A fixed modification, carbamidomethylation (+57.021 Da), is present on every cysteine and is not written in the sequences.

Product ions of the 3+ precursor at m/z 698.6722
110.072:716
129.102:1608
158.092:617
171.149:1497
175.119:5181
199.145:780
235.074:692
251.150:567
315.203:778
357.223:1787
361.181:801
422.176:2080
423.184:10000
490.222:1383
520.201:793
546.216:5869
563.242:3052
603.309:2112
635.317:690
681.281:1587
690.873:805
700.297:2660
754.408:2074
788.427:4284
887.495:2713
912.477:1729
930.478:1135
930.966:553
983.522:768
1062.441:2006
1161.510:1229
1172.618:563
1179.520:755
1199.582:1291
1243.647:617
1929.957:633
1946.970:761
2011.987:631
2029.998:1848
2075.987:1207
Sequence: M[+15.9949]SGGDHIHAGT[+27.9949]VVGKLEGER
Reliability: 0.80
Neutral mass: 2092.995 Da
Annotation:
110.072:716 <immonium H>
129.102:1608 <?>
158.092:617 <y(1)-NH3>
171.149:1497 <?>
175.119:5181 <y(1)>
199.145:780 <?>
235.074:692 <b(2)>
251.150:567 <?>
315.203:778 <?>
357.223:1787 <?>
361.181:801 <y(3)>
422.176:2080 <?>
423.184:10000 <?>
490.222:1383 <y(4)>
520.201:793 <?>
546.216:5869 <?>
563.242:3052 <?>
603.309:2112 <y(5)>
635.317:690 <?>
681.281:1587 <?>
690.873:805 <y(13)++>
700.297:2660 <?>
754.408:2074 <?>
788.427:4284 <y(7)>
887.495:2713 <y(8)>
912.477:1729 <?>
930.478:1135 <y(18)++>
930.966:553 <?>
983.522:768 <?>
1062.441:2006 <?>
1161.510:1229 <?>
1172.618:563 <y(11)>
1179.520:755 <?>
1199.582:1291 <?>
1243.647:617 <y(12)>
1929.957:633 <y(19)-NH3>
1946.970:761 <y(19)>
2011.987:631 <?>
2029.998:1848 <?>
2075.987:1207 <?>

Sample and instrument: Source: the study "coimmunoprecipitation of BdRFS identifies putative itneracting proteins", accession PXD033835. Sample: Brachypodium distachyon. Recorded for this sample: material: leaf; health: healthy; extract: co-immunoprecipitation eluate, in-gel trypsin digest. Cleaved with trypsin. Which instrument? Q Exactive HF. These are deconvoluted peaks, so an ion of higher charge, the precursor included, can appear at its 1+ m/z.